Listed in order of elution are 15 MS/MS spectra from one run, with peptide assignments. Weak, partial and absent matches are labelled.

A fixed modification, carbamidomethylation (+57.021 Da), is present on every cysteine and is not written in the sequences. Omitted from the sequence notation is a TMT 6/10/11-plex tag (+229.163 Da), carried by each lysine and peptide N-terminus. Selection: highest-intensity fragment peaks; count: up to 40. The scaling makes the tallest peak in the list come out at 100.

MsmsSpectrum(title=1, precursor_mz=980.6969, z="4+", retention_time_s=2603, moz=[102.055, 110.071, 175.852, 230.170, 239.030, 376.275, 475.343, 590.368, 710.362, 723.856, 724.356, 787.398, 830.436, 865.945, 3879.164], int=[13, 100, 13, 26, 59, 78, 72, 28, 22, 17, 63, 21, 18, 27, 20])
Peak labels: no ion series assigned
Sequence: none found
Observed mass: 3918.758 Da

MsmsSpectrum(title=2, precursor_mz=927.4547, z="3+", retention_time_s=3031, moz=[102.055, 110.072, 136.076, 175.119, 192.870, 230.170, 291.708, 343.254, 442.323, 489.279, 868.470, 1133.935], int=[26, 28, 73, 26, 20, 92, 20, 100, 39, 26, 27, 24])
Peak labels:
175.119: y1 +R
489.279: y4 +NLS
343.254: b1 +L
442.323: b2 +V
102.055: immonium E
110.072: immonium H
136.076: immonium Y
230.170: intact tag
Sequence: LVPTGPTHREPS(+79.97)PVRY(+79.97)DNLSR
Confidence: very low, 20%
Close rivals: LVPT(+79.97)GPTHREPS(+79.97)PVRYDNLSR - very low, 15%; LVPT(+79.97)GPTHREPSPVRY(+79.97)DNLSR - very low, 10%; LVPTGPT(+79.97)HREPS(+79.97)PVRYDNLSR - very low, 5%
These differ only in where the modification sits.
Observed mass: 2779.342 Da

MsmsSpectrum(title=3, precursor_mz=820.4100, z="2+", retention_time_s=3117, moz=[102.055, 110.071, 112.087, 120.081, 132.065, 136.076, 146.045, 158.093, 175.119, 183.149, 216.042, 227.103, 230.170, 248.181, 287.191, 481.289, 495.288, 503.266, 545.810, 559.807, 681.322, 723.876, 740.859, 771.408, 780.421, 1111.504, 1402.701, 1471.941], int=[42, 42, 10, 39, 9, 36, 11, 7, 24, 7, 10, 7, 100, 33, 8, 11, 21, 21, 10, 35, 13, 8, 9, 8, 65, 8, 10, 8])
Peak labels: no ion series assigned
Sequence: not identified
Observed mass: 1638.805 Da

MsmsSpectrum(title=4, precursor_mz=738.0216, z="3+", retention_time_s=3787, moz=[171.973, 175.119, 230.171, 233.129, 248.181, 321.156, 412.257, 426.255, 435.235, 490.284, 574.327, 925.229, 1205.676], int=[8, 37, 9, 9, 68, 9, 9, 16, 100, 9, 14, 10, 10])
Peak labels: no ion series assigned
Sequence: unassigned
Observed mass: 2211.043 Da

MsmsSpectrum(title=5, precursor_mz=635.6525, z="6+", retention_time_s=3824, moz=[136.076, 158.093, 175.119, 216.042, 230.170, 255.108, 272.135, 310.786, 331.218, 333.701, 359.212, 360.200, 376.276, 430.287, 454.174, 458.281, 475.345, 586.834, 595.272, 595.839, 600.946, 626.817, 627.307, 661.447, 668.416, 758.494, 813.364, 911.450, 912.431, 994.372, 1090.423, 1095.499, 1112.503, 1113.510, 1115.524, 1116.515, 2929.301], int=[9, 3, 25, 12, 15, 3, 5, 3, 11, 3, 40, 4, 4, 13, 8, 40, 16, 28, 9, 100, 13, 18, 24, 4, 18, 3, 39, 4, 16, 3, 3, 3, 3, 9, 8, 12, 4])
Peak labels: no ion series assigned
Sequence: no peptide assigned
Observed mass: 3807.871 Da

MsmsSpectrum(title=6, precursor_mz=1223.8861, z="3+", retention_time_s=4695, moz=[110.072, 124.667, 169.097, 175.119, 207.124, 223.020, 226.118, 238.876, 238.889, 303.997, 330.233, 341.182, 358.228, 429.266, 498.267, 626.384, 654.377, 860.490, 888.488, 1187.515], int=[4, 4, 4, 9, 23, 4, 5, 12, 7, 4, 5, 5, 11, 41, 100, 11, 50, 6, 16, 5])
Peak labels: no ion series assigned
Sequence: none found
Observed mass: 3668.636 Da

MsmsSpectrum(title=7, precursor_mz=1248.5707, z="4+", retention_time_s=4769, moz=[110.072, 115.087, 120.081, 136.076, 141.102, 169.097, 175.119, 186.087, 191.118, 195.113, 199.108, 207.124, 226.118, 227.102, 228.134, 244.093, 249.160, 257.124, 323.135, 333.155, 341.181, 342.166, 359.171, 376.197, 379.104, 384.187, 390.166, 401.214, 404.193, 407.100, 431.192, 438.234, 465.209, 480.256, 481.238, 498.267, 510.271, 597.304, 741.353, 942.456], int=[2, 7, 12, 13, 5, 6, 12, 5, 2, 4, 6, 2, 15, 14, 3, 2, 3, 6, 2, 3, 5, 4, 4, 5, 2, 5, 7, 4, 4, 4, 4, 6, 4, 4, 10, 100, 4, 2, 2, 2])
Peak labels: no ion series assigned
Sequence: no reliable match
Observed mass: 4990.254 Da

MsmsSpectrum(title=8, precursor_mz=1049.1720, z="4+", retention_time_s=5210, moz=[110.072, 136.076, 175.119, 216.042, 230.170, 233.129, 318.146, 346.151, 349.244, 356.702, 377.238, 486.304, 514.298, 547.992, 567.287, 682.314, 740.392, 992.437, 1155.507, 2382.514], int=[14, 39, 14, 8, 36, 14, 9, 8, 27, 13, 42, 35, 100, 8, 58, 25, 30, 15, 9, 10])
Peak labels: no ion series assigned
Sequence: no confident match
Observed mass: 4192.659 Da

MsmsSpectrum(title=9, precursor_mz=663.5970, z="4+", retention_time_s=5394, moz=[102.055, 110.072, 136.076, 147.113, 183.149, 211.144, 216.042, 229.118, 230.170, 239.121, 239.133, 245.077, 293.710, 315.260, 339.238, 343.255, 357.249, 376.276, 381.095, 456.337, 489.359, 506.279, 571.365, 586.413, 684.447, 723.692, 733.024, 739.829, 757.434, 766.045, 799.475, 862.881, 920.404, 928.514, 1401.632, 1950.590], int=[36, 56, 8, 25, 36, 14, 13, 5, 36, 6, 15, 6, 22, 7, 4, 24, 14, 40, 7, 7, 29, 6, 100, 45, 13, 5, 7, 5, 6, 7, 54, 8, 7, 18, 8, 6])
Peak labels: no ion series assigned
Sequence: unidentified
Observed mass: 2650.359 Da

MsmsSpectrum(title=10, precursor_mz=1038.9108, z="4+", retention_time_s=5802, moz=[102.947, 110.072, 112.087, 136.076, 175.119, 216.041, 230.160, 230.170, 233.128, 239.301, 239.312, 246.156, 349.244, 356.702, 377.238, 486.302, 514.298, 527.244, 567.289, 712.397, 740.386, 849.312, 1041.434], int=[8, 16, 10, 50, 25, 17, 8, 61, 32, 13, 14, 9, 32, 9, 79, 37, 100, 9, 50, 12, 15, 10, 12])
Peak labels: no ion series assigned
Sequence: no reliable match
Observed mass: 4151.614 Da

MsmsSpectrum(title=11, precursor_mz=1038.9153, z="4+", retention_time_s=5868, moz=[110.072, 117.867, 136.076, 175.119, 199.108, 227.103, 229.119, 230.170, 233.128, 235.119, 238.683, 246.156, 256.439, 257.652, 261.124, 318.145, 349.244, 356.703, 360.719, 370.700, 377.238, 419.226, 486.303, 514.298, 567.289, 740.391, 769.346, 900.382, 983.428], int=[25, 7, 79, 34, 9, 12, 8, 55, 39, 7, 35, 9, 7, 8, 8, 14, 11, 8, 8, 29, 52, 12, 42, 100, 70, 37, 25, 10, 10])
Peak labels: no ion series assigned
Sequence: no confident match
Observed mass: 4151.632 Da

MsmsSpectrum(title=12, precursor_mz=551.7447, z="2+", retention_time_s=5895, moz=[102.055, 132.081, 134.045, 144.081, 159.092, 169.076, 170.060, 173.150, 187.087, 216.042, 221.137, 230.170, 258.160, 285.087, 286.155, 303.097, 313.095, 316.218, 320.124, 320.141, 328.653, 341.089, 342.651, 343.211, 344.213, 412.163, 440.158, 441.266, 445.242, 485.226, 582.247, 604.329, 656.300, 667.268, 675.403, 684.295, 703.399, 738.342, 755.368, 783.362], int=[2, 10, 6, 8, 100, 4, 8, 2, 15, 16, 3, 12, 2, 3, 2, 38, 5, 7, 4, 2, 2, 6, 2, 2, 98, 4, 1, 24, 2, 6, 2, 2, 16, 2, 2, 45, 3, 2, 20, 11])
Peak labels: no ion series assigned
Sequence: not identified
Observed mass: 1101.475 Da

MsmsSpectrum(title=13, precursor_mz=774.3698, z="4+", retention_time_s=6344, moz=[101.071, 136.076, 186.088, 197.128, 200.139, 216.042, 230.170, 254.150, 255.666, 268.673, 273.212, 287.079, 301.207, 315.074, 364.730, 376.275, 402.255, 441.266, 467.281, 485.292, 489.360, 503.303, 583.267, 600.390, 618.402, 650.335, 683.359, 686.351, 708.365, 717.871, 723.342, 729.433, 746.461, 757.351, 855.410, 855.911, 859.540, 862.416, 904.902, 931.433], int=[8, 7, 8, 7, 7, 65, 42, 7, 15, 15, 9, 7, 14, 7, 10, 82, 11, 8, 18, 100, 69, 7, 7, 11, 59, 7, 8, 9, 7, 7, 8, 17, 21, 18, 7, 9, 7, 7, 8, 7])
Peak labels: no ion series assigned
Sequence: none found
Observed mass: 3093.450 Da

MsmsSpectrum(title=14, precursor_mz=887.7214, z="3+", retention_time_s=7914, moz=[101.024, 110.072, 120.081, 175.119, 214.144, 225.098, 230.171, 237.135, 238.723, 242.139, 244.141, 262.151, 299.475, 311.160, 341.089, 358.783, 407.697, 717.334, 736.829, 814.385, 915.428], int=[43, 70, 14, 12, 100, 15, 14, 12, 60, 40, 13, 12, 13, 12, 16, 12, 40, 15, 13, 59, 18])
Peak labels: no ion series assigned
Sequence: no confident match
Observed mass: 2660.142 Da

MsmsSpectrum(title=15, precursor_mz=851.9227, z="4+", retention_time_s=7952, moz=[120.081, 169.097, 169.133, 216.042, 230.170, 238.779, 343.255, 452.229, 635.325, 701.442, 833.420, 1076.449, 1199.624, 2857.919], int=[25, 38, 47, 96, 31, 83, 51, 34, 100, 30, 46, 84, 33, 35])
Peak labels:
635.325: y5
1199.624: y10
343.255: b1 +I
833.420: b5
1076.449: b6 +Y(+79.97)
169.097: int(PA)
452.229: int(PPAW)
120.081: immonium F
216.042: immonium Y(ph)
230.170: intact tag
Sequence: IPYDDY(+79.97)PVVFLPAYENPPAWIPPHER
Confidence: low, 60%
Close rivals: n/a
Observed mass: 3403.662 Da

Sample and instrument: Material from Homo sapiens was analysed. Recorded for this sample: material: epithelial cells; health: HER2-positive breast cancer; extract: phosphotyrosine immunoprecipitation and IMAC phosphopeptide enrichment. The sample was digested using trypsin. Spectra from Q Exactive, fragmentation method HCD.